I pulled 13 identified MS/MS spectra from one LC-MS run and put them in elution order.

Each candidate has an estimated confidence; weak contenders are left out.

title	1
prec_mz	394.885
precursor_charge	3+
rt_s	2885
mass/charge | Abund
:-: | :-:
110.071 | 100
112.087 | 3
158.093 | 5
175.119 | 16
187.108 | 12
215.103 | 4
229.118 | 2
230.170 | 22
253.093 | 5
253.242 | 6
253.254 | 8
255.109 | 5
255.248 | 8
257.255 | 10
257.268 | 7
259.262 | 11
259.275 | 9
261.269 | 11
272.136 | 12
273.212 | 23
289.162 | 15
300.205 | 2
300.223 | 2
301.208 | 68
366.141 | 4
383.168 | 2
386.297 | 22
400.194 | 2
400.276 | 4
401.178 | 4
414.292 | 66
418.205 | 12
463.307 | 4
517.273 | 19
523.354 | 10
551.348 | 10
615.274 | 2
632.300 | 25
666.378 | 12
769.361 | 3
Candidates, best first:
1. [+229.1629]-ALHDVENR, probability 99%
Molecular formula: C47[13C]4H84N15[15N]O16; Bonds covered: 7 of 7; Protein's organism: Mytilus galloprovincialis; Order taken from the database: none
Assignments: 175.119 y1, 289.162 y2, 418.205 y3, 517.273 y4, 632.300 y5, 769.361 y6, 301.208 b1, 414.292 b2, 551.348 b3, 666.378 b4, 158.093 y1-NH3, 272.136 y2-NH3, 400.194 y3-H2O, 401.178 y3-NH3, 615.274 y5-NH3, 273.212 a1, 386.297 a2, 523.354 a3, 187.108 int. DV-CO, 215.103 int. DV, 229.118 int. VE, 253.093 int. HD, 110.071 imm(H), 112.087 imm(R-NH3), 230.170 tag ion

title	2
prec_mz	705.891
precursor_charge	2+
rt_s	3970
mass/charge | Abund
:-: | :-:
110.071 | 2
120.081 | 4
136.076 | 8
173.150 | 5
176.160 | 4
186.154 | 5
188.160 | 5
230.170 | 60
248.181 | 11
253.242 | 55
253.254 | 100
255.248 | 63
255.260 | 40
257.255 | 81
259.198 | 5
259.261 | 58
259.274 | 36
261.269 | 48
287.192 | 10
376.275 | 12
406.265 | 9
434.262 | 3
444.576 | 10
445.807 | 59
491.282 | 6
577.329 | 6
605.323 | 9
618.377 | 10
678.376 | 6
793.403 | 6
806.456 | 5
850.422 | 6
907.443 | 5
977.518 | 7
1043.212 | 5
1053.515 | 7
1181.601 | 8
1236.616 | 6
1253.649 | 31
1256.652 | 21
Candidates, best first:
1. [+229.1629]-GFGNTSGGQK[+229.1629], probability 90%
Molecular formula: C55[13C]8H101N15[15N]2O19; Bonds covered: 8 of 9; Order taken from the database: T5-S6
Assignments: 376.275 y1, 618.377 y4, 806.456 y6, 977.518 y8, 287.192 b1, 434.262 b2, 491.282 b3, 605.323 b4, 793.403 b6, 850.422 b7, 907.443 b8, 259.198 a1, 406.265 a2, 577.329 a4, 120.081 imm(F), 230.170 tag ion

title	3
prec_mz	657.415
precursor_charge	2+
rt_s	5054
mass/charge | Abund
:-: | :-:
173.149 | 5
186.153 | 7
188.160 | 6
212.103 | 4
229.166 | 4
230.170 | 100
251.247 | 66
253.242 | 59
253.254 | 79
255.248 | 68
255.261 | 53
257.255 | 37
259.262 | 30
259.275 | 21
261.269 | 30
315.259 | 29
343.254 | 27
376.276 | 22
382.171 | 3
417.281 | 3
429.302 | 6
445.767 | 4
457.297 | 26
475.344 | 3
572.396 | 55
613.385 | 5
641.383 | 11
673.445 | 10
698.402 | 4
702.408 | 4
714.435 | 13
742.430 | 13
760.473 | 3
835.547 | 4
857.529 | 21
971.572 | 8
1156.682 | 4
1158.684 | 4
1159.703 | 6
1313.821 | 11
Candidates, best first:
1. [+229.1629]-INPSTPVK[+229.1629], probability 99%
Molecular formula: C54[13C]8H106N12[15N]2O16; Bonds covered: 7 of 7; Protein's organism: Mytilus galloprovincialis; Order taken from the database: none
Assignments: 376.276 y1, 475.344 y2, 572.396 y3, 673.445 y4, 760.473 y5, 857.529 y6, 971.572 y7, 343.254 b1, 457.297 b2, 641.383 b4, 742.430 b5, 315.259 a1, 429.302 a2, 613.385 a4, 714.435 a5, 1313.821 parent, 230.170 tag ion

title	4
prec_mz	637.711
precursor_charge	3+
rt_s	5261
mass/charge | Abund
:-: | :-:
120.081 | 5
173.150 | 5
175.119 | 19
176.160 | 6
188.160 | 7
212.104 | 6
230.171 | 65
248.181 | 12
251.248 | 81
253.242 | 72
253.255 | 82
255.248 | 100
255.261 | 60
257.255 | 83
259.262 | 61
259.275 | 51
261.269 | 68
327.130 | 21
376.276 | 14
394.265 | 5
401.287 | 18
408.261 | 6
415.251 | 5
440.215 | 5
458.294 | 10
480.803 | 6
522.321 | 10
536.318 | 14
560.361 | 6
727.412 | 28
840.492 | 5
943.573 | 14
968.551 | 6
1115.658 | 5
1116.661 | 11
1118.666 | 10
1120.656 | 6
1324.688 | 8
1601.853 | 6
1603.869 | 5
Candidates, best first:
1. [+229.1629]-K[+229.1629]NNQQLPNDILR, probability 90%
Molecular formula: C77[13C]8H145N23[15N]2O24; Bonds covered: 7 of 11; Protein's organism: Mytilus galloprovincialis; Order taken from the database: P7-D9
Assignments: 175.119 y1, 401.287 y3, 727.412 y6, 840.492 y7, 968.551 y8, 1324.688 y11, 408.261 b3(2+), 943.573 b4, 536.318 b5(2+), 230.171 tag ion

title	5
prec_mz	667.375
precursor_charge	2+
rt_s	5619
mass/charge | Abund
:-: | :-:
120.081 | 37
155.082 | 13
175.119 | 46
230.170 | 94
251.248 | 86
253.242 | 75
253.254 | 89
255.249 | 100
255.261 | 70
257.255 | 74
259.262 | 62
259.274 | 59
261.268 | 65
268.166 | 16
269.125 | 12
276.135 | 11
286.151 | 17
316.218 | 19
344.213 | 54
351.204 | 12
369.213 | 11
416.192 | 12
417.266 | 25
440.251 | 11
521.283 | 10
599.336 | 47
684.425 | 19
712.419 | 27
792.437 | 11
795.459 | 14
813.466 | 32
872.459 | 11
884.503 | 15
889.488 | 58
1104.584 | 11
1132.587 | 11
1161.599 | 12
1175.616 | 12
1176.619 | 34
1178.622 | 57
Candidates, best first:
1. [+229.1629]-NTPGLTAFQR, probability 99%
Molecular formula: C56[13C]4H97N16[15N]O17; Bonds covered: 8 of 9; Protein's organism: Mytilus galloprovincialis; Order taken from the database: F8-Q9
Assignments: 175.119 y1, 521.283 y4, 792.437 y7, 889.488 y8, 344.213 b1, 599.336 b4, 712.419 b5, 813.466 b6, 884.503 b7, 286.151 y2-NH3, 872.459 y8-NH3, 795.459 b6-H2O, 316.218 a1, 417.266 a2, 684.425 a5, 268.166 int. PGL, 369.213 int. TPGL, 440.251 int. PGLTA, 120.081 imm(F), 230.170 tag ion

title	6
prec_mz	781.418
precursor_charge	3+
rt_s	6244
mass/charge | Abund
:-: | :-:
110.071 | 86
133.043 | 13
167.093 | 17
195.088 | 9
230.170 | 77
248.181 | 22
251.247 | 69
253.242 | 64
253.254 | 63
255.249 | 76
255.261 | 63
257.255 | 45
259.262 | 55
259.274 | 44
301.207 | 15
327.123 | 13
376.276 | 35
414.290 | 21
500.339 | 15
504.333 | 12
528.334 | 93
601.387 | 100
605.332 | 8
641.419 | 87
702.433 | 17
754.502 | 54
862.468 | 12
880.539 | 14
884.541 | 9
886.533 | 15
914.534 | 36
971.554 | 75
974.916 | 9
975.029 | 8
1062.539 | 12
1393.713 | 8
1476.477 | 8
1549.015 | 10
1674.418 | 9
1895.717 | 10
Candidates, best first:
1. [+229.1629]-ALNILC[+57.0215]GHTAAEC[+57.0215]TPQK[+229.1629], probability 99%
Molecular formula: C94[13C]8H170N26[15N]2O30S2; Bonds covered: 14 of 16; Protein's organism: Mytilus galloprovincialis; Order taken from the database: H8-T9, A11-E12
Assignments: 376.276 y1, 504.333 y2, 601.387 y3, 702.433 y4, 862.468 y5, 1062.539 y7, 301.207 b1, 414.290 b2, 528.334 b3, 641.419 b4, 754.502 b5, 914.534 b6, 971.554 b7, 605.332 b9(2+), 500.339 a3, 886.533 a6, 167.093 int. GH-CO, 195.088 int. GH, 110.071 imm(H), 133.043 imm(C(cam)), 230.170 tag ion

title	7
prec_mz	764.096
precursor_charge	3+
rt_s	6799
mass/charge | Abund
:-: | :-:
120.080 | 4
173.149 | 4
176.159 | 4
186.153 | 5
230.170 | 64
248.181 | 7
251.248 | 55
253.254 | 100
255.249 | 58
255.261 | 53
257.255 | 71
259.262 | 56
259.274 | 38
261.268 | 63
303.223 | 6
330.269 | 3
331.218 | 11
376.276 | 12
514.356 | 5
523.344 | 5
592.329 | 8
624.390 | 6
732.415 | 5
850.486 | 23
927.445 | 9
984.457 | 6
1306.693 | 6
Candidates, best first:
1. [+229.1629]-TFNYGDGVK[+229.1629]PETFK[+229.1629], probability 90%
Molecular formula: C98[13C]12H167N20[15N]3O29; Bonds covered: 8 of 13; Protein's organism: Mytilus galloprovincialis; Order taken from the database: F2-N3, Y4-D6, V8-K9, P10-E11
Assignments: 376.276 y1, 523.344 y2, 624.390 y3, 850.486 y5, 331.218 b1, 592.329 b3, 927.445 b6, 984.457 b7, 303.223 a1, 120.080 imm(F), 230.170 tag ion

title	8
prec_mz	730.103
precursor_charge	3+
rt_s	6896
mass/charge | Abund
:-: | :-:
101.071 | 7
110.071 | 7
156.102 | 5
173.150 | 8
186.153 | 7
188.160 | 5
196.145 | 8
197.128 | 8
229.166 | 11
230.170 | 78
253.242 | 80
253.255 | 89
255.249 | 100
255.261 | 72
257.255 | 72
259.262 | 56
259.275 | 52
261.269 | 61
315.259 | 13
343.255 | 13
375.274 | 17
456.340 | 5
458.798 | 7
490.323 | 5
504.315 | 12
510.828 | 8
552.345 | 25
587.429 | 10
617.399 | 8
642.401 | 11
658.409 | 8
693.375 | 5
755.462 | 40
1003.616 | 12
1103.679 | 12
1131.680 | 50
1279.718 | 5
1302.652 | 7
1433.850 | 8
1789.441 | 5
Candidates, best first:
1. [+229.1629]-ILADVYGK[+229.1629]DPPANK[+229.1629], probability 90%
Molecular formula: C92[13C]12H169N20[15N]3O27; Bonds covered: 6 of 13; Protein's organism: Mytilus galloprovincialis; Order taken from the database: A3-D4, V5-D9, P11-A12, N13-K14
Assignments: 490.323 y2, 658.409 y4, 755.462 y5, 343.255 b1, 456.340 b2, 642.401 b4, 1433.850 b9, 315.259 a1, 230.170 tag ion

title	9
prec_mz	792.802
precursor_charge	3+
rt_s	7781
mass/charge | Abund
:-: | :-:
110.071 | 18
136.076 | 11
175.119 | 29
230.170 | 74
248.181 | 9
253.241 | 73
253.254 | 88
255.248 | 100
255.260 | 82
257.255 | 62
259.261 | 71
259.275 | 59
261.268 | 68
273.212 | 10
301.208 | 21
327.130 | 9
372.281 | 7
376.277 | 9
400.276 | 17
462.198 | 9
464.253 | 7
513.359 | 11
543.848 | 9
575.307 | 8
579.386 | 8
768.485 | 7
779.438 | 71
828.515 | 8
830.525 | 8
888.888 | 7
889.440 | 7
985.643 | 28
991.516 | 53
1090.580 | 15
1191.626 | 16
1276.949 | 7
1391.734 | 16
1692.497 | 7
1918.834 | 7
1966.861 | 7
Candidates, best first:
1. [+229.1629]-AVLK[+229.1629]DTVTVPDGGYTIIR, probability 99%
Molecular formula: C102[13C]8H184N24[15N]2O31; Bonds covered: 10 of 17; Order taken from the database: K4-D5, P10-D11, G12-I17
Assignments: 175.119 y1, 779.438 y7, 991.516 y9, 1090.580 y10, 1191.626 y11, 1391.734 y13, 301.208 b1, 400.276 b2, 513.359 b3, 985.643 b5, 543.848 b6(2+), 273.212 a1, 372.281 a2, 327.130 int. PDGG, 136.076 imm(Y), 230.170 tag ion

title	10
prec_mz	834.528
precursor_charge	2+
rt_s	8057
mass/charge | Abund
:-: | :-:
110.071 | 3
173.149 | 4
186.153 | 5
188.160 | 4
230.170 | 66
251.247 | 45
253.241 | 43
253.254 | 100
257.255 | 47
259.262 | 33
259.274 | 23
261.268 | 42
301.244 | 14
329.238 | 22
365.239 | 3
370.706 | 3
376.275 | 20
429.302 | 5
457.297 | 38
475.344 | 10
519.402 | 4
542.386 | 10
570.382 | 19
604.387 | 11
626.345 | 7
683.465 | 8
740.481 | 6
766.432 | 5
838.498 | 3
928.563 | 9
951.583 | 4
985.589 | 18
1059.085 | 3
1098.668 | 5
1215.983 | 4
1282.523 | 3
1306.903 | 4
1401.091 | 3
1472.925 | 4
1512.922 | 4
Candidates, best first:
1. [+229.1629]-VQIIGPGGIEVK[+229.1629], probability 99%
Molecular formula: C71[13C]8H136N16[15N]2O20; Bonds covered: 9 of 11; Protein's organism: Mytilus galloprovincialis; Order taken from the database: P6-G8
Assignments: 376.275 y1, 475.344 y2, 604.387 y3, 928.563 y7, 985.589 y8, 1098.668 y9, 329.238 b1, 457.297 b2, 570.382 b3, 683.465 b4, 740.481 b5, 951.583 b8, 301.244 a1, 429.302 a2, 542.386 a3, 230.170 tag ion

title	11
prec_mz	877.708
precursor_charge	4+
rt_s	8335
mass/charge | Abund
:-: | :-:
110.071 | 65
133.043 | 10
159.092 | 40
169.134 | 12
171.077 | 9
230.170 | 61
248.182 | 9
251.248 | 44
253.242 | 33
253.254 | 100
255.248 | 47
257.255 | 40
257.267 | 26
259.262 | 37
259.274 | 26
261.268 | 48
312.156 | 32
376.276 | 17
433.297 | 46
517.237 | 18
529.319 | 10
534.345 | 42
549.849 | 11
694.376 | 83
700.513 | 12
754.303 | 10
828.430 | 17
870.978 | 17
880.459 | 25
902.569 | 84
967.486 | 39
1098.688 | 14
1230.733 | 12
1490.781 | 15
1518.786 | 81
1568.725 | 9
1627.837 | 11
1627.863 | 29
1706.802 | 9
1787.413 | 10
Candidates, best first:
1. [+229.1629]-IK[+229.1629]SDPVMC[+57.0215]EHLPVDYGLQSWC[+57.0215]TGK[+229.1629], probability 90%
Molecular formula: C147[13C]12H250N35[15N]3O44S3; Bonds covered: 10 of 23; Protein's organism: Mytilus galloprovincialis; Order taken from the database: I1-K2, S3-D4, P5-V6, M7-H10, L11-Q18
Assignments: 376.276 y1, 433.297 y2, 534.345 y3, 694.376 y4, 880.459 y5, 967.486 y6, 700.513 b2, 902.569 b4, 1098.688 b6, 549.849 b6(2+), 828.430 b10(2+), 312.156 int. DPV, 754.303 int. PVMC[+57.0215]EH, 110.071 imm(H), 133.043 imm(C(cam)), 159.092 imm(W), 230.170 tag ion

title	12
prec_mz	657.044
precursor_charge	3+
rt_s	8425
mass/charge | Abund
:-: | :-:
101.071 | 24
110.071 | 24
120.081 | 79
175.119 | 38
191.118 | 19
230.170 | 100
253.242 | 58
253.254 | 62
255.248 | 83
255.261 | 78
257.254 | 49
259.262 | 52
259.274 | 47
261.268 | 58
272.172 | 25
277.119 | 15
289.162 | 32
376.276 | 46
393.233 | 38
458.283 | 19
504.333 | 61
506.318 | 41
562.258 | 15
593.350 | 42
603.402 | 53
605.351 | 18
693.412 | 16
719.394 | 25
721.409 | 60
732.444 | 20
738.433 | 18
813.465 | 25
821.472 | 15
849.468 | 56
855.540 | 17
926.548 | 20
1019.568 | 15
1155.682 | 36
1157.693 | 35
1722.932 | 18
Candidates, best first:
1. [+229.1629]-YLSQQLGAFEVQK[+229.1629], probability 99%
Molecular formula: C85[13C]8H147N19[15N]2O25; Bonds covered: 10 of 12; Protein's organism: Mytilus galloprovincialis; Order taken from the database: L6-G7, A8-F9
Assignments: 376.276 y1, 504.333 y2, 603.402 y3, 732.444 y4, 393.233 b1, 506.318 b2, 593.350 b3, 721.409 b4, 849.468 b5, 1019.568 b7, 693.412 a4, 821.472 a5, 101.071 imm(Q), 120.081 imm(F), 230.170 tag ion

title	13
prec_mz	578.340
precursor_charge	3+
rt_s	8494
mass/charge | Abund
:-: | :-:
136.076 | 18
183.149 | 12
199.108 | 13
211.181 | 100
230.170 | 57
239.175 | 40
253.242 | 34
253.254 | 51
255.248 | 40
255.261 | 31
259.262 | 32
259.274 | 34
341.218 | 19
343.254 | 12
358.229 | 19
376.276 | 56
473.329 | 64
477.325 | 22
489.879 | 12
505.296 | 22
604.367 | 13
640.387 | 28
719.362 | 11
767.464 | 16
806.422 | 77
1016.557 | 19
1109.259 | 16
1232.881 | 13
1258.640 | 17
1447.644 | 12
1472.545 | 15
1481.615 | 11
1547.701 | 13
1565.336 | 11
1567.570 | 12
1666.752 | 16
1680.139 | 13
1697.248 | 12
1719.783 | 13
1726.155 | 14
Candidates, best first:
1. [+229.1629]-QFVSDPIMIPK[+229.1629], probability 99%
Molecular formula: C75[13C]8H135N15[15N]2O20S; Bonds covered: 7 of 10; Protein's organism: Mytilus galloprovincialis; Order taken from the database: S4-D5, P6-I7, M8-I9
Assignments: 376.276 y1, 473.329 y2, 358.229 b1, 505.296 b2, 604.367 b3, 806.422 b5, 1016.557 b7, 230.170 tag ion

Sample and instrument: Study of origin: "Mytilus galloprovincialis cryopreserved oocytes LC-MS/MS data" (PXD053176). Sample from Mytilus galloprovincialis. The study tests how two cryoprotectants, dimethyl sulfoxide and ethylene glycol, affect Mediterranean mussel oocytes, either alone with flash freezing or followed by monitored slow freezing, against seawater controls. Oocytes from four females were split into five treatments. The 20 samples were TMT-labelled and pooled, so each run holds a mix of conditions. Recorded for this sample: material: oocytes; multiplexed conditions: seawater control, DMSO 1.5 M, ethylene glycol 1.5 M, each cryoprotectant with flash freezing or monitored slow freezing; fraction: 6. The sample was digested using trypsin. Note that the instrument was LTQ Orbitrap Elite.